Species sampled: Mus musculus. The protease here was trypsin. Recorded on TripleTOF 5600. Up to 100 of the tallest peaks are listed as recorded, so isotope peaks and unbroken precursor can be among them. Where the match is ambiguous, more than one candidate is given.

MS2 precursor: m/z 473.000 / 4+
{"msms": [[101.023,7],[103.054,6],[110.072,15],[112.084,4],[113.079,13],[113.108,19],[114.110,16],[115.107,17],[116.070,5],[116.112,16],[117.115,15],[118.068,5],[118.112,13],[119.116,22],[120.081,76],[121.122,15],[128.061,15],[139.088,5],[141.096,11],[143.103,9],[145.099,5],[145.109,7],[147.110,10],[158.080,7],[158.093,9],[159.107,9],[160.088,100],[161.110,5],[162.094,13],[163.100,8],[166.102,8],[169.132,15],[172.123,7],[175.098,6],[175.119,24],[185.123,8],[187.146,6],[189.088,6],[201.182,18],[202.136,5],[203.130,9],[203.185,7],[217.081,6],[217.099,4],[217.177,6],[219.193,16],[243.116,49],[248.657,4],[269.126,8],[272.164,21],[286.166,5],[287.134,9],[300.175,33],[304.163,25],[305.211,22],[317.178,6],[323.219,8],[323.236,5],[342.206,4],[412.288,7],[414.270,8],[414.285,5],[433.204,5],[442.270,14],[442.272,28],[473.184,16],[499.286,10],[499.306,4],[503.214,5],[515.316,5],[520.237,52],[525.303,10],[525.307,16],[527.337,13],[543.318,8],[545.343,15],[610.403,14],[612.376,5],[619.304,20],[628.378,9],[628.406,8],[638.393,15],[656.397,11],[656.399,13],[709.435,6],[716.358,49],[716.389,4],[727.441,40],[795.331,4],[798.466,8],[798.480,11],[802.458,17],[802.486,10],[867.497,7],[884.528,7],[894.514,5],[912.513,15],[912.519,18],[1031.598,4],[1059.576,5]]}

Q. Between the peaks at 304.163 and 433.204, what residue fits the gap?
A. Subtraction gives 129.041, which matches the residue mass of glutamate (E) (129.043).

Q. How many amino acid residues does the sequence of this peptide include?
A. 14 residues.

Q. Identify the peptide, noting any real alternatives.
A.
1. [+304.2054]-HTLAANFNPVSEER (99%)

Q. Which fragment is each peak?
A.
  110.072 Imm-H
  113.108 tag reporter
  114.110 tag reporter
  115.107 tag reporter
  116.112 tag reporter
  117.115 tag reporter
  118.112 tag reporter
  119.116 tag reporter
  121.122 tag reporter
  158.093 y1-NH3
  175.119 y1
  272.164 b2 2+
  287.134 y2-NH3
  304.163 y2
  305.211 intact tag
  433.204 y3
  442.272 b1
  503.214 y4-NH3
  520.237 y4
  525.307 b2-H2O
  543.318 b2
  619.304 y5
  628.406 a3
  638.393 b3-H2O
  656.399 b3
  709.435 b4-H2O
  716.358 y6
  727.441 b4
  798.480 b5
  884.528 a6
  894.514 b6-H2O
  912.519 b6

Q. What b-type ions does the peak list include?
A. b1, b2, b3, b4, b5 and b6.